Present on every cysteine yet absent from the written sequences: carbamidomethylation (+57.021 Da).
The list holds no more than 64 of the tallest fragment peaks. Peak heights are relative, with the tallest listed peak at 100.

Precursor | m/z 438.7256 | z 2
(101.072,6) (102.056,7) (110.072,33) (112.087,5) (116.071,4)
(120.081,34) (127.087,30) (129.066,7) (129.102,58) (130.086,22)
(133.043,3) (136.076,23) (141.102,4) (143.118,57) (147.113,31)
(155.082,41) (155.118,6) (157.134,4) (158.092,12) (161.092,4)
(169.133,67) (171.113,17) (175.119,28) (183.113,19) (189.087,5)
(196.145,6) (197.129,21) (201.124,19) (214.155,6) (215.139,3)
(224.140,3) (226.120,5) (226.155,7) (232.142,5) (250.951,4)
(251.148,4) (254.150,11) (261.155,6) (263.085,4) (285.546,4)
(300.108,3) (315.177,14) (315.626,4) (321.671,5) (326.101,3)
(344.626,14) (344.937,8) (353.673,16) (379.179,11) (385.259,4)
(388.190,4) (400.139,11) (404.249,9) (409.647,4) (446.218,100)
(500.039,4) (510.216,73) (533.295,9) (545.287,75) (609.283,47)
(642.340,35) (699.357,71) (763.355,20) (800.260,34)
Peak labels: 175.119 y1 | 232.142 y2 | 379.179 y3 | 510.216 y4 | 609.283 y5 | 353.673 y6(2+) | 763.355 y7 | 171.113 b2 | 158.092 y1-NH3 | 315.177 y3-CH4SO | 446.218 y4-CH4SO | 545.287 y5-CH4SO | 642.340 y6-CH4SO | 321.671 y6-CH4SO(2+) | 699.357 y7-CH4SO | 143.118 a2 | 254.150 internal GPV | 112.087 immonium R-NH3
Possible identities:
1. IGPVMM[Oxidation]GR - 95%
Modified residues: oxidation on M6
Molecular formula: C36H65N11O10S2
Matched intensity: 49%

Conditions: Sample conditions: material: cell pellet. Protein digestion was performed with trypsin. The mass spectrometer used for acquisition was Q Exactive.